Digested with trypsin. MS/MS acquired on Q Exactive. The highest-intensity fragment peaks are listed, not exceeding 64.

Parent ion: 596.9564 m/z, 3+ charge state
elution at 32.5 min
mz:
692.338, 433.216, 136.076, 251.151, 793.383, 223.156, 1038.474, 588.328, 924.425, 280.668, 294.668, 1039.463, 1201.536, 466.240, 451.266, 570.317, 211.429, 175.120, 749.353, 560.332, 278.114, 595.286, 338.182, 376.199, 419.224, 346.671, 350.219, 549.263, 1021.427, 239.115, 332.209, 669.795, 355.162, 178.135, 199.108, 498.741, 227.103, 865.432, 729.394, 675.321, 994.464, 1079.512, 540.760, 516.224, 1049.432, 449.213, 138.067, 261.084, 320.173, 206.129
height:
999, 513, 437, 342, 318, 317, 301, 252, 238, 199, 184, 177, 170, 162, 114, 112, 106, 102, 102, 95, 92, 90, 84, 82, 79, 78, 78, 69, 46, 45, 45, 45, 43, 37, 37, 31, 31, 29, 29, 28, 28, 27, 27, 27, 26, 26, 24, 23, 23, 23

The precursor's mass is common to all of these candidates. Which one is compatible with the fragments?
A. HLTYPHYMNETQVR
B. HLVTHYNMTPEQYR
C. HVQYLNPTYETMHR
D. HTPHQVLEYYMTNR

HLVTHYNMTPEQYR, listed as B. Matched b and y ions stand at 2 for A, 21 for B, 1 for C and 2 for D.

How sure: near certain, 99%
Interpreted peaks: [(692.338, "y5"), (433.216, "b7++"), (136.076, "imm(Y)"), (251.151, "b2"), (793.383, "y6"), (223.156, "a2"), (1038.474, "y8"), (588.328, "b5"), (924.425, "y7"), (294.668, "b5++"), (1201.536, "y9"), (466.240, "y3"), (451.266, "b4"), (570.317, "b5-H2O"), (175.120, "y1"), (560.332, "a5"), (278.114, "int. YN"), (595.286, "y4"), (338.182, "y2"), (376.199, "b6++"), (346.671, "y5++"), (350.219, "b3"), (549.263, "b9++"), (1021.427, "y8-NH3"), (239.115, "int. TH"), (332.209, "b3-H2O"), (669.795, "y10++"), (355.162, "int. PEQ"), (199.108, "int. TP"), (498.741, "b8++"), (227.103, "int. PE"), (865.432, "b7"), (1079.512, "b9-H2O"), (516.224, "int. THYN"), (449.213, "y3-NH3"), (320.173, "y2-H2O")]